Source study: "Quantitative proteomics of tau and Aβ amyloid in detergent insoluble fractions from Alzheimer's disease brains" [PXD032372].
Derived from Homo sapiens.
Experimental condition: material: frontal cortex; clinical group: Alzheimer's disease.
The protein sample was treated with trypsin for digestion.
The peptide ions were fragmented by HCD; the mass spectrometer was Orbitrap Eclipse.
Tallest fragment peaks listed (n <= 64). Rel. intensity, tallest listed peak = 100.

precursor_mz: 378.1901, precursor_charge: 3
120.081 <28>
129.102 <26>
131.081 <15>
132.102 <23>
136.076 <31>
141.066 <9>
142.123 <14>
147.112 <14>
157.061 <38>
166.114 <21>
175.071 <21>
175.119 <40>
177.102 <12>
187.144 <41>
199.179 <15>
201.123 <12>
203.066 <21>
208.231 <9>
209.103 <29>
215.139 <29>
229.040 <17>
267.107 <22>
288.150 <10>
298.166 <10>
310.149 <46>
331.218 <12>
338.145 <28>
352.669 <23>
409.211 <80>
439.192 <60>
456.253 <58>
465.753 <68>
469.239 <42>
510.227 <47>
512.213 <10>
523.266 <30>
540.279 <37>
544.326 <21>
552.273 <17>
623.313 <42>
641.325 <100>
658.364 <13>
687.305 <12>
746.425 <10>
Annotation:
166.114,y2²⁺
175.071,a2
175.119,y1
203.066,b2
288.150,y4²⁺
331.218,y2
352.669,y5²⁺
409.211,y6²⁺
465.753,y7²⁺
523.266,y8²⁺
687.305,y5-NH3
Best match: SDLLEEDRR
Match probability: 99%
Modified residues: none | Elemental formula: C45H77N15O19 | Calculated mass: 1131.5520 Da | Error: -3.1 ppm | Cleavages seen: 7 of 8 | Residues whose order the peaks leave open: E6-D7